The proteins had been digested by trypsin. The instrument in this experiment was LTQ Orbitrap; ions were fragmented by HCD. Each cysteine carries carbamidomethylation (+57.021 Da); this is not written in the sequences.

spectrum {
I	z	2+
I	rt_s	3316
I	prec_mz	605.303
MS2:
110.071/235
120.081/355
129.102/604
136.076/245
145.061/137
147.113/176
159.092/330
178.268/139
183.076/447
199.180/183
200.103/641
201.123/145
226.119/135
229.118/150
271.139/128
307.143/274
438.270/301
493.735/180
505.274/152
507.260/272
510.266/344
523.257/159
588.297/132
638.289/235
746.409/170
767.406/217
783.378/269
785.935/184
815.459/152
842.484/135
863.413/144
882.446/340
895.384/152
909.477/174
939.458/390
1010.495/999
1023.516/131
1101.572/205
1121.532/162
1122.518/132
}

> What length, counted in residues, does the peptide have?
Peptide length = 11 residues.

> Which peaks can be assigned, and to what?
mz,ion
147.11,y1 +K
307.14,y2 +C
507.26,y4 +SL
767.41,y6 +FL
882.45,y7 +D
939.46,y8 +G
1010.50,y9 +A
200.10,b2 +AQ
271.14,b3 +A
129.10,y1-H2O
1121.53,y10-NH3
183.08,b2-NH3
201.12,LS internal
120.08,immonium F

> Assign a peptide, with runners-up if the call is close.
{"AQAGDFLSLCK": "confident"}

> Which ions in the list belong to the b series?
b2 and b3.

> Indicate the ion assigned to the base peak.
The m/z 1010.495 peak is y9, meaning the last 9 residues (AGDFLSLCK), charge 1+.

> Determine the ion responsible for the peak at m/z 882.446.
Peak m/z 882.446 -> y7: the last 7 residues (DFLSLCK), charge 1+.

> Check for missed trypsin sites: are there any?
No.